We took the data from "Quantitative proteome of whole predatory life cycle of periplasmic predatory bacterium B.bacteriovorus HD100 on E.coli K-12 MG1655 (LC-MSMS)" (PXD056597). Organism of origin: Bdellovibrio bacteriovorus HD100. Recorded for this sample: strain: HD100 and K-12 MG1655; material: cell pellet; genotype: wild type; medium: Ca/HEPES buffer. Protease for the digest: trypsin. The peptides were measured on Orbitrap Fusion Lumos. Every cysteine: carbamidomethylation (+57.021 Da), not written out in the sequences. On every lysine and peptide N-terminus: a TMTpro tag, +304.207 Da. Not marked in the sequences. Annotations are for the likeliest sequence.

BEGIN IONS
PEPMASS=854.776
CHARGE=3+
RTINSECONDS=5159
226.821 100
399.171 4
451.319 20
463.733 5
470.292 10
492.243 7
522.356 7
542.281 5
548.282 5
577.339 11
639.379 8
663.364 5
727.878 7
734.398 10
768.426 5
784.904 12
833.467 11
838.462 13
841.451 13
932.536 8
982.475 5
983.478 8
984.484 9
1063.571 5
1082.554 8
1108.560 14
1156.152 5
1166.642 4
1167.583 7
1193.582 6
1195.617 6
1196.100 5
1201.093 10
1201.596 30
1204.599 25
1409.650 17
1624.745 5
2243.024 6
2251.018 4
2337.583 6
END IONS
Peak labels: 548.282: y4, 1108.560: y8, 1409.650: y11, 470.292: b3++, 577.339: b5++, 727.878: b8++, 784.904: b9++, 841.451: b10++
Best hit: SKDVDGEDNLWFELMR
Chance of being right: 90%
Mods: only the fixed ones
Elemental formula: C101[13C]14H178N24[15N]4O35S
Monoisotopic mass: 2561.3081 Da
Explained intensity: 19%
Cleavages seen: 6 of 15
Protein: Protein glutaminase domain-containing protein (Bd2842, Q6MJD7)
Taxon: Bdellovibrio bacteriovorus
Neutral mass: 2561.306 Da
Stretches of unproven order: S1-D3, V4-D5, G6-D8, W11-F12, E13-R16